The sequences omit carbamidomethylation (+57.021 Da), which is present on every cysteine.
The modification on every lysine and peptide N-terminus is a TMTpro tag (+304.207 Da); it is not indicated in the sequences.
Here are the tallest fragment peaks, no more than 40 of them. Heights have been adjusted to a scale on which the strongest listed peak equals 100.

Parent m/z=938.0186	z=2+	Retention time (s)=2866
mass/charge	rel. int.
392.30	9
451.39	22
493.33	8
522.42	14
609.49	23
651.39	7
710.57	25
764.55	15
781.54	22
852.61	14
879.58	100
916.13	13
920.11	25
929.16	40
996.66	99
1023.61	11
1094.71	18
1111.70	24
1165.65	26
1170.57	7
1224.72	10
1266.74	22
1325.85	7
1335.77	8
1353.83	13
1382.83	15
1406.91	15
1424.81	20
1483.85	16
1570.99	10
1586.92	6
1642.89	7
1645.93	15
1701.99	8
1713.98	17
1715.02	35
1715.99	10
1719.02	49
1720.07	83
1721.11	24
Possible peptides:
  STGTLDASAGTSAK (prob. 95%)
Chemical formula: C66[13C]14H137N17[15N]4O29
Precursor mass error: -0.8 ppm
Backbone bonds with an ion: 10 of 13
Protein's organism: Streptomyces venezuelae
Residues whose order the peaks leave open: A7-G10
Fragment ions:
| m/z | ion |
|---|---|
| 392.30 | b1 |
| 451.39 | y1 |
| 493.33 | b2 |
| 522.42 | y2 or a3 |
| 609.49 | y3 |
| 651.39 | b4 |
| 710.57 | y4 |
| 764.55 | b5 |
| 879.58 | b6 |
| 929.16 | p-H2O 2+ |
| 996.66 | y8 |
| 1094.71 | y9-NH3 |
| 1111.70 | y9 |
| 1165.65 | b10 |
| 1224.72 | y10 |
| 1266.74 | b11 |
| 1325.85 | y11 |
| 1335.77 | b12-H2O |
| 1353.83 | b12 |
| 1382.83 | y12 |
| 1406.91 | b13-H2O |
| 1424.81 | b13 |
| 1483.85 | y13 |

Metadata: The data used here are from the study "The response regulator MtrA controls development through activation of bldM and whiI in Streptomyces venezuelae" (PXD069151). Sample species: Streptomyces venezuelae. Experimental condition: strain: NRRL B-65442; material: mycelium from agar colonies; time: 5 days; mixed channels: wild type and mtrA deletion, each on MYM agar and R2YE agar; genome: NZ_CP018074.1. Peptides were generated by digestion with trypsin. Fragmentation: CID; instrument: Orbitrap Eclipse. Fragment masses are of low resolution, good to about 0.5 m/z.